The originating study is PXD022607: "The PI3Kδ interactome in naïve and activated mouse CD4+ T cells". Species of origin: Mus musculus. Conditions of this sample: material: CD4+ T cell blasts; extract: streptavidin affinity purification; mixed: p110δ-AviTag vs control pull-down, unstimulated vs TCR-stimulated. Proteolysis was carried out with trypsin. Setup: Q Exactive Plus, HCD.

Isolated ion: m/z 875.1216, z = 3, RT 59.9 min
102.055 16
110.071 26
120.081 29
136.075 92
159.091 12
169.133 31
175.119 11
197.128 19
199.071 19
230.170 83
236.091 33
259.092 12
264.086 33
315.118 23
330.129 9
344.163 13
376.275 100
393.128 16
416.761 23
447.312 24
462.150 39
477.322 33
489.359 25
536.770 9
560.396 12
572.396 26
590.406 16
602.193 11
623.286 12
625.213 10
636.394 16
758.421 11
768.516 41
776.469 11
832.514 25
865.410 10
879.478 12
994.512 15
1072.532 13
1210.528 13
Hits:
  (tmt)-DVDDGLK(succ)AAEEVGYPVM(ox)IK(tmt): low, 40%
Peak annotations: {"immonium E": 102.055, "immonium Y": 136.075, "whole tag": 230.170, "int. VDD": 330.129, "int. PVM(ox)": 344.163, "y1": 376.275, "y5(2+)": 416.761, "y2": 489.359, "b7(2+)": 536.770, "y3-CH4SO": 572.396, "y3": 636.394, "y5-CH4SO": 768.516, "y5": 832.514, "b7": 1072.532}